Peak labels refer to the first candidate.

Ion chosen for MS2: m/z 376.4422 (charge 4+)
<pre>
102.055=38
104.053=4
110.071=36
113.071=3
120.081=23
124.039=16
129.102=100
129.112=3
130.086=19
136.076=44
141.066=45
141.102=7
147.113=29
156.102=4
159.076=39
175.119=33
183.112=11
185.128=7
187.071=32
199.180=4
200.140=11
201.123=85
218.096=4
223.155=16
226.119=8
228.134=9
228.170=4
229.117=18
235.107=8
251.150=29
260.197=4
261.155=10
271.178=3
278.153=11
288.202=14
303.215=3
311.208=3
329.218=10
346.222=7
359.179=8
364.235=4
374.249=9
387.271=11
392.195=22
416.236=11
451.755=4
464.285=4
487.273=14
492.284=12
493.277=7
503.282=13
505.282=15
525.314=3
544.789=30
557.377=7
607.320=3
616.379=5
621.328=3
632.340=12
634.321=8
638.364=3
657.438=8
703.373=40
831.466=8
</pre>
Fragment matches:
y1 175.119
y2 303.215
y3 374.249
y5 632.340
y6 703.373
y7 831.466
y7^2+ 416.236
y8^2+ 451.755
y9^2+ 487.273
y10^2+ 544.789
b2 187.071
a2 159.076
internal AAK 271.178
E immonium 102.055
R immonium 129.112
Best match: GEDLDAAKAEEAKR (prob. 99%)
Theoretical neutral mass: 1501.7372 Da
Intensity explained: 27%
Cleavages seen: 10 of 13
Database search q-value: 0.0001
Protein match: ATP synthase epsilon chain (atpC, Q9KNH6)
Residues: 88-101
Residues whose order the peaks leave open: G1-E2, D3-L4

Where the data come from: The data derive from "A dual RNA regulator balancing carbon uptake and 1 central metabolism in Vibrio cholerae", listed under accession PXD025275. This sample is of Vibrio cholerae O1 biovar El Tor str. N16961 origin. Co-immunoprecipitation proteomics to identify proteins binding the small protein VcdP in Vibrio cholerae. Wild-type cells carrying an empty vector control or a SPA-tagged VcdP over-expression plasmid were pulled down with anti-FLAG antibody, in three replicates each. Conditions of this sample: material: cell lysate immunoprecipitate; genotype: wild type with empty vector control; treatment: anti-FLAG pull-down; medium: LB; time: mid-log phase. Proteins were cut into peptides with trypsin. Tandem mass spectra were obtained on Q Exactive Plus by means of HCD fragmentation.